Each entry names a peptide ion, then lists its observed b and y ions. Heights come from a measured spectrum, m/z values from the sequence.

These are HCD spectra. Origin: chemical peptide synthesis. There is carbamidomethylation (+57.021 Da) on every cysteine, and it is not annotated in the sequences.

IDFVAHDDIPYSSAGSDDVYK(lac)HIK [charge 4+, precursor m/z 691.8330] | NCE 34
ion 147.113: 256 [y1+]
ion 229.118: 305 [b2+]
ion 260.197: 159 [y2+]
ion 376.187: 313 [b3+]
ion 380.721: 71 [y5++]
ion 397.256: 404 [y3+]
ion 430.255: 39 [y6++]
ion 457.206: 84 [b8++]
ion 475.255: 28 [b4+]
ion 545.282: 27 [y8++]
ion 546.292: 32 [b5+]
ion 562.275: 28 [b10++]
ion 580.281: 114 [y15+++]
ion 588.798: 86 [y9++]
ion 597.372: 307 [y4+]
ion 617.309: 202 [y10++]
ion 652.828: 186 [y11++]
ion 683.351: 99 [b6+]
ion 687.322: 28 [b12++]
ion 696.344: 164 [y12++]
ion 730.838: 28 [b13++]
ion 739.860: 219 [y13++]
ion 760.435: 488 [y5+]
ion 798.378: 217 [b7+]
ion 821.391: 84 [y14++]
ion 859.504: 199 [y6+]
ion 869.918: 169 [y15++]
ion 884.414: 34 [y23+++]
ion 913.405: 999 [b8+]
ion 974.531: 224 [y7+]
ion 1026.489: 682 [b9+]
ion 1041.487: 35 [y18++]
ion 1089.557: 246 [y8+]
ion 1176.589: 165 [y9+]
ion 1233.611: 490 [y10+]
ion 1304.648: 141 [y11+]
ion 1391.680: 89 [y12+]
ion 1478.712: 115 [y13+]

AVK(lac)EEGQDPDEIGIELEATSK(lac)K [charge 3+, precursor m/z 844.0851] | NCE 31
ion 147.113: 336 [y1+]
ion 171.113: 213 [b2+]
ion 186.118: 42 [b3++]
ion 303.676: 10 [y5++]
ion 315.161: 50 [b5++]
ion 347.229: 153 [y2+]
ion 371.229: 399 [b3+]
ion 407.701: 28 [b7++]
ion 434.261: 101 [y3+]
ion 500.271: 226 [b4+]
ion 535.309: 112 [y4+]
ion 571.254: 113 [b10++]
ion 574.314: 45 [y10++]
ion 606.346: 285 [y5+]
ion 629.314: 196 [b5+]
ion 635.775: 88 [b11++]
ion 686.336: 66 [b6+]
ion 692.317: 10 [b12++]
ion 735.388: 410 [y6+]
ion 752.891: 85 [y13++]
ion 814.394: 224 [b7+]
ion 848.472: 215 [y7+]
ion 929.421: 323 [b8+]
ion 977.515: 999 [y8+]
ion 1090.599: 74 [y9+]
ion 1141.501: 75 [b10+]
ion 1147.620: 622 [y10+]
ion 1192.571: 22 [b21++]
ion 1260.705: 52 [y11+]
ion 1383.627: 16 [b12+]
ion 1389.747: 76 [y12+]
ion 1504.774: 12 [y13+]
ion 1601.827: 16 [y14+]

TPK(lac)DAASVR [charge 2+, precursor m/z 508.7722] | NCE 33
ion 175.119: 133 [y1+]
ion 199.108: 60 [b2+]
ion 274.187: 10 [y2+]
ion 361.219: 44 [y3+]
ion 372.182: 4 [b7++]
ion 399.224: 48 [b3+]
ion 409.722: 58 [y7++]
ion 432.257: 85 [y4+]
ion 458.248: 999 [y8++]
ion 503.294: 222 [y5+]
ion 514.251: 24 [b4+]
ion 585.288: 10 [b5+]
ion 618.321: 505 [y6+]
ion 656.325: 4 [b6+]
ion 818.437: 427 [y7+]
ion 915.489: 82 [y8+]

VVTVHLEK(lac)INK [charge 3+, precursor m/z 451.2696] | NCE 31
ion 147.113: 156 [y1+]
ion 199.144: 274 [b2+]
ion 261.156: 198 [y2+]
ion 268.663: 5 [b5++]
ion 300.192: 8 [b3+]
ion 352.203: 2 [y5++]
ion 374.240: 66 [y3+]
ion 399.260: 2 [b4+]
ion 408.745: 4 [y6++]
ion 477.274: 999 [y7++]
ion 489.785: 2 [b8++]
ion 526.809: 142 [y8++]
ion 536.319: 4 [b5+]
ion 574.356: 88 [y4+]
ion 577.332: 573 [y9++]
ion 603.348: 7 [b10++]
ion 626.867: 358 [y10++]
ion 703.398: 216 [y5+]
ion 778.446: 5 [b7+]
ion 816.483: 309 [y6+]
ion 953.541: 237 [y7+]
ion 978.562: 5 [b8+]
ion 1052.610: 28 [y8+]
ion 1091.646: 1 [b9+]
ion 1153.658: 5 [y9+]

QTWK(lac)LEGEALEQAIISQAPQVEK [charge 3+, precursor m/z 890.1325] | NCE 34
ion 147.113: 155 [y1+]
ion 230.114: 57 [b2+]
ion 276.155: 85 [y2+]
ion 375.224: 178 [y3+]
ion 416.193: 106 [b3+]
ion 458.232: 84 [b7++]
ion 500.277: 74 [y9++]
ion 503.282: 54 [y4+]
ion 558.272: 142 [b9++]
ion 600.335: 999 [y5+]
ion 616.309: 94 [b4+]
ion 671.372: 413 [y6+]
ion 729.393: 171 [b5+]
ion 778.883: 113 [b13++]
ion 799.431: 161 [y7+]
ion 858.436: 201 [b6+]
ion 886.463: 689 [y8+]
ion 999.547: 670 [y9+]
ion 1044.500: 157 [b8+]
ion 1112.631: 248 [y10+]
ion 1115.537: 328 [b9+]
ion 1183.668: 136 [y11+]
ion 1228.621: 117 [b10+]
ion 1357.663: 82 [b11+]

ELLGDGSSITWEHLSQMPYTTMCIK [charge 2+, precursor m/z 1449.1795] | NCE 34
ion 147.113: 999 [y1+]
ion 243.134: 916 [b2+]
ion 260.197: 657 [y2+]
ion 413.239: 519 [b4+]